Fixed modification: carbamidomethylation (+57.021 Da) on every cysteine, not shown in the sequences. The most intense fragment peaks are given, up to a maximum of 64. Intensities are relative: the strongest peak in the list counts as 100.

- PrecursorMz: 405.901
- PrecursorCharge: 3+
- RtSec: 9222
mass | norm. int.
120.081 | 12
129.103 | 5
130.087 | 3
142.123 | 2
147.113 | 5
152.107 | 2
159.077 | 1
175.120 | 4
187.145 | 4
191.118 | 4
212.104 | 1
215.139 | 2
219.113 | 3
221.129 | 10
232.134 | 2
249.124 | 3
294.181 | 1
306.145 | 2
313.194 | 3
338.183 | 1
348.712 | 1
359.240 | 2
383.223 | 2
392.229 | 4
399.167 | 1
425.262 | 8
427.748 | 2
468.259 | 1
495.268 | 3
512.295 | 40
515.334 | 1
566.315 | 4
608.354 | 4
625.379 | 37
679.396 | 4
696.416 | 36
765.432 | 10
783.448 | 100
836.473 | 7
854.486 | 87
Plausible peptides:
* LTFASALSHLR - 99%
Modified residues: none
Chemical formula: C55H90N16O15
Bonds covered: 8 of 10
Source protein: DNA-directed RNA polymerase subunit beta (BN1205_076350, B9PL56)
Residues: 547-557
Precursor neutral mass: 1214.681 Da
Annotated peaks:
120.081,immonium F
159.077,internal AS
175.120,y1
187.145,a2
191.118,internal FA-28
215.139,b2
219.113,internal FA
221.129,internal TF-28
249.124,internal TF
306.145,internal FAS
313.194,y5^2
338.183,internal LSH
348.712,y6^2
383.223,y7-18^2
392.229,y7^2
425.262,y3
427.748,y8^2
495.268,y4-17
512.295,y4
608.354,y5-17
625.379,y5
679.396,y6-17
696.416,y6
765.432,y7-18
783.448,y7
836.473,y8-18
854.486,y8

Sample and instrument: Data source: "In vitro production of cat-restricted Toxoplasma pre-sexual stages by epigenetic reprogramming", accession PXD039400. The study covers Homo sapiens and Toxoplasma gondii RH. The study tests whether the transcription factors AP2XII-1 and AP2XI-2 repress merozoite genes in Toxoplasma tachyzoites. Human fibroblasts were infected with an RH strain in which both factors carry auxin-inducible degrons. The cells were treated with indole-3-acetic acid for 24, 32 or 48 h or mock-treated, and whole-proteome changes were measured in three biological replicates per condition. Conditions of this sample: strain: RH AP2XII-1 mAID / AP2XI-2 mAID; material: infected human foreskin fibroblast cells; genotype: AP2XII-1 and AP2XI-2 conditional double knockdown (auxin-inducible degron); treatment: indole-3-acetic acid (AP2 depletion); time: 48 h; medium: DMEM with 10% fetal bovine serum. Proteins were proteolysed with trypsin. Acquired on Q Exactive HF.